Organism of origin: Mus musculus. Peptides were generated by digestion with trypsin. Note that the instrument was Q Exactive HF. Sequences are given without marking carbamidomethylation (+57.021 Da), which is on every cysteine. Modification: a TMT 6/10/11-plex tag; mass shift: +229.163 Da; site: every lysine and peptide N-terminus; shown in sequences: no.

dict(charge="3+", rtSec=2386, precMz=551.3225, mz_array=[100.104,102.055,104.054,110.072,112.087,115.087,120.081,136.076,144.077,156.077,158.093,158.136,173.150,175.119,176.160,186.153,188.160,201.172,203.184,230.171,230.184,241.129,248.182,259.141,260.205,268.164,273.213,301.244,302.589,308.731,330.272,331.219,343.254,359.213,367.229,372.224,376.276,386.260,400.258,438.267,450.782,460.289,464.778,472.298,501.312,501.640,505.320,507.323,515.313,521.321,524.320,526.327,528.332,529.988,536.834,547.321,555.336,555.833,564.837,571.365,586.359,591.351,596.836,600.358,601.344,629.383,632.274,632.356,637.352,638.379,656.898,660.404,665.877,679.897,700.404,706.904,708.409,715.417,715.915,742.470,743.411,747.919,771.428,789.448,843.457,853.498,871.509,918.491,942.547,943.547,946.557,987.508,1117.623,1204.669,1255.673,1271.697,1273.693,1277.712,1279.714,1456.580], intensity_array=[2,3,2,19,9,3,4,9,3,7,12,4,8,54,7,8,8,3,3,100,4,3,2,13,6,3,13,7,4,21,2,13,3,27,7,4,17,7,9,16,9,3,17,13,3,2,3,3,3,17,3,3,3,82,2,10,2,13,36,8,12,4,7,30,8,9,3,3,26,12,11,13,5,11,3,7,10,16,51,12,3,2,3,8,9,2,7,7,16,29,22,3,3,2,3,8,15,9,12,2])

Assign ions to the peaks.
| m/z | ion |
|---|---|
| 175.119 | y1 |
| 460.289 | y4 |
| 547.321 | y5 |
| 660.404 | y6 |
| 789.448 | y7 |
| 918.491 | y8 |
| 638.379 | y9++ |
| 596.836 | b6++ |
| 632.356 | b7++ |
| 158.093 | y1-NH3 |
| 259.141 | y2-NH3 |
| 372.224 | y3-NH3 |
| 679.897 | b8-H2O++ |
| 529.988 | prec-CH4SO+++ |
| 102.055 | E immonium |
| 104.054 | M immonium |
| 112.087 | R-NH3 immonium |
| 230.171 | cleaved tag |

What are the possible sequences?
1. M[+15.9949]KEELSALTR	99%

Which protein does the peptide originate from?
Synemin (Synm, Q70IV5), residues 964 to 973.

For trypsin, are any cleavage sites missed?
1 in total, after K2.

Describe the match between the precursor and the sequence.
Theoretical m/z = 551.3200, thus error = +4.6 ppm.

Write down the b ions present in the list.
b6 and b7.